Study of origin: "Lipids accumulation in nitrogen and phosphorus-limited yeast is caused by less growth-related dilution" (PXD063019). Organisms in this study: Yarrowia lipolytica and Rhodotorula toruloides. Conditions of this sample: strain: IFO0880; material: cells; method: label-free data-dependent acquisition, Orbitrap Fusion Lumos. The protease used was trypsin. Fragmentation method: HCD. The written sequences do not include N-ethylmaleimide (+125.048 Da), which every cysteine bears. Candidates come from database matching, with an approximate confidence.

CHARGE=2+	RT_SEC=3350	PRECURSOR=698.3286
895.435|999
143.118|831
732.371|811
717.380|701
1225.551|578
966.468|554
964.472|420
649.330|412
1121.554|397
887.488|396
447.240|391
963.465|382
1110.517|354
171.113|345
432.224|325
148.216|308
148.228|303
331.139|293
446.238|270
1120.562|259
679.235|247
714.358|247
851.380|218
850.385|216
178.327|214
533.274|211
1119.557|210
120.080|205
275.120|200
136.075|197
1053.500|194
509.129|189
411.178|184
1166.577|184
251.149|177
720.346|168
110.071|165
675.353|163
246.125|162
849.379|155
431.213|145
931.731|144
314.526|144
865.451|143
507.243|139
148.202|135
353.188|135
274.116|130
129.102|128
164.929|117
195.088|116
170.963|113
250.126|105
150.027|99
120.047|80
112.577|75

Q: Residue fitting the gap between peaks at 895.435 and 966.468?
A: The peaks are 71.033 apart, matching alanine (A) with residue mass 71.037.

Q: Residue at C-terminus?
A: Tyrosine, i.e. Y.

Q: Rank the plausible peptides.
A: GLDGSAYGAATHLY [confident, 99%]

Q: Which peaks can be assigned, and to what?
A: {"imm(H)": 110.071, "imm(Y)": 136.075, "a2": 143.118, "b2": 171.113, "y3": 432.224, "y4": 533.274, "y6": 675.353, "y7-H2O": 714.358, "y7": 732.371, "y8": 895.435, "y9": 966.468, "y10": 1053.500, "y11": 1110.517, "y12": 1225.551}